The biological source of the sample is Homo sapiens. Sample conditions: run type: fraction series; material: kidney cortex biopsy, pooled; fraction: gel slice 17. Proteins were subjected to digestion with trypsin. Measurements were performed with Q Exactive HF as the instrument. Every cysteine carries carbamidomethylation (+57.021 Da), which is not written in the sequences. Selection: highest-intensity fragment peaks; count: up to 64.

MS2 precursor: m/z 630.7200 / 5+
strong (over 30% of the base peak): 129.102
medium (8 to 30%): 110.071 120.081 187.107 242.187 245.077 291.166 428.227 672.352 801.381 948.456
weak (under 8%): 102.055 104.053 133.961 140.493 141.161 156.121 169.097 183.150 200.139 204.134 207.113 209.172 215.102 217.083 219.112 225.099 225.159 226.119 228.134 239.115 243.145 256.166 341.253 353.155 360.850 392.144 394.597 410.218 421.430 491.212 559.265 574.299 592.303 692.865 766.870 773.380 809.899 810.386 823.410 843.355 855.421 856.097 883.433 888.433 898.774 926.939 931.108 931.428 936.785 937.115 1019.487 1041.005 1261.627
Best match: IKVDEFVTHN[Deamidated]LSFDEINKAFELMHSGK
Confidence: likely
Alternatives: IKVDEFVTHNLSFDEINKAFELMHSGK isolated at M+1 - long shot
Source protein: Alcohol dehydrogenase class-3 (ADH5, P11766)
Organism: Homo sapiens
Observed mass: 3148.564 Da
Peak identities (top candidate):
  102.055 imm(E)
  104.053 imm(M)
  110.071 imm(H)
  120.081 imm(F)
  129.102 y1-H2O+
  187.107 y2-NH3+
  200.139 internal KA
  204.134 y2+
  215.102 internal VD
  217.083 internal DE-CO
  219.112 internal AF
  225.099 internal HS
  225.159 b2-NH3+
  228.134 internal IN
  239.115 internal TH
  242.187 b2+
  243.145 internal NK
  245.077 internal DE
  291.166 y3+
  341.253 b3+
  392.144 internal DEF
  410.218 y4-H2O+
  428.227 y4+
  491.212 internal VDEF
  559.265 y5+
  574.299 y10++
  672.352 y6+
  692.865 b12++
  801.381 y7+
  809.899 y14++
  883.433 y15++
  888.433 b15++
  898.774 y23+++
  926.939 y16++
  931.428 y8-NH3+
  937.115 y24+++
  948.456 y8+
  1019.487 y9+
  1041.005 y18++
  1261.627 y11+